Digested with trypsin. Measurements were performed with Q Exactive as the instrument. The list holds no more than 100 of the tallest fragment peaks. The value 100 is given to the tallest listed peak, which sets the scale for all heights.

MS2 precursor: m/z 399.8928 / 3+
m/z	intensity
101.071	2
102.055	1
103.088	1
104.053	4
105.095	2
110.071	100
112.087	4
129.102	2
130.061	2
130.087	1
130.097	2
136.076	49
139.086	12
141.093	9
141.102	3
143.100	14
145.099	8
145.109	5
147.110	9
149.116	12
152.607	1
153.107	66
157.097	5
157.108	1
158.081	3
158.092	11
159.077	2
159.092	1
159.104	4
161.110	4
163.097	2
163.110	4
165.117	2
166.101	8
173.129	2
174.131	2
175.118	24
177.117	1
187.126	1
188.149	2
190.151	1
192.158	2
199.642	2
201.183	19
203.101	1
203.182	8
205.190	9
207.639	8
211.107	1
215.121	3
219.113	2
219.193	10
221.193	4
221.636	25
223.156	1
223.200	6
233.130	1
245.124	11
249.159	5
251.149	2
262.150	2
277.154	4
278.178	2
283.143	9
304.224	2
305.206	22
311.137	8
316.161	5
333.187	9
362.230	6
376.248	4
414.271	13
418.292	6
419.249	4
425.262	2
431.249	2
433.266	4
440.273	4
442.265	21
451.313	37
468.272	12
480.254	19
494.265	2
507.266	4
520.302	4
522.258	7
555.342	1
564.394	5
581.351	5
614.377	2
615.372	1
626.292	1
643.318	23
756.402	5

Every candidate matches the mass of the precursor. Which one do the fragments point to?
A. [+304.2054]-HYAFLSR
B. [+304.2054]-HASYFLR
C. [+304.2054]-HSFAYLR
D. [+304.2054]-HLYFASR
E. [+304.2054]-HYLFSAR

D
Matched ions (b and y): 5 for A, 4 for B, 4 for C, 9 for D and 6 for E.

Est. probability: 99%
Fragment annotation:
- 110.071: Imm-H
- 112.087: Imm-R-NH3
- 136.076: Imm-Y
- 157.108: y(1)-H2O
- 158.092: y(1)-NH3
- 159.077: int AS
- 175.118: y(1)
- 219.113: int FA
- 221.636: b(1)^2
- 245.124: y(2)-NH3
- 249.159: int LY-CO
- 262.150: y(2)
- 277.154: int LY
- 278.178: b(2)^2
- 283.143: int YF-CO
- 311.137: int YF
- 316.161: y(3)-NH3
- 333.187: y(3)
- 414.271: a(1)
- 442.265: b(1)
- 480.254: y(4)
- 626.292: y(5)-NH3
- 643.318: y(5)
- 756.402: y(6)